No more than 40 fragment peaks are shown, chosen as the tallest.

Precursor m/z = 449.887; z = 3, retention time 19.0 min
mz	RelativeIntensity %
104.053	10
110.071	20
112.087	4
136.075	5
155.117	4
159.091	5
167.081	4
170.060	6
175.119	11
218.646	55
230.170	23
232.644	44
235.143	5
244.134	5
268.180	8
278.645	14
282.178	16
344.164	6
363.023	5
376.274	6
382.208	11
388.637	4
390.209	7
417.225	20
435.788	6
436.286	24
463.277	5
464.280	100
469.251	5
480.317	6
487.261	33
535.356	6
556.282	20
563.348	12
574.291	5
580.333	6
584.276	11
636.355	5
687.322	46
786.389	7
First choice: [TMT6plex]-PHVMS[Phospho]PTNR, probability 0.99
Modifications: a TMT 6/10/11-plex tag on the N-terminus and phosphorylation on S5; Molecular formula: C51[13C]4H92N16[15N]O18PS; Matched intensity: 75%; Precursor neutral mass: 1346.639 Da
Peak labels:
ion	m/z
b2	464.280
y6-98	687.322
b2^2	232.644
y4	487.261
a2	436.286
cleaved tag	230.170
p-98^3	417.225
immonium H	110.071
y5-98	556.282
b3^2	282.178
y5-98^2	278.645
b3	563.348
b5-98^2	382.208
y1	175.119
immonium M	104.053
y3	390.209
y7-98	786.389
a3	535.356
y6-98^2	344.164
y4^2	244.134
y4-18	469.251
immonium R-17	112.087

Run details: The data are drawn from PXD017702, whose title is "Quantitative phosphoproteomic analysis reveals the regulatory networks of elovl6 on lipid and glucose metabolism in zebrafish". Biological source: Danio rerio. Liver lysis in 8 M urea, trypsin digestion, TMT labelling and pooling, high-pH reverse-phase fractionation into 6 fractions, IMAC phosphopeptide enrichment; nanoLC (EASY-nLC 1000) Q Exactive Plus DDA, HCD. Sample conditions: material: liver; extract: IMAC phosphopeptide enrichment; tmt mix: wild type and elovl6 knockout livers. Digested with trypsin. The measurements used Q Exactive Plus as the mass spectrometer and HCD for fragmentation.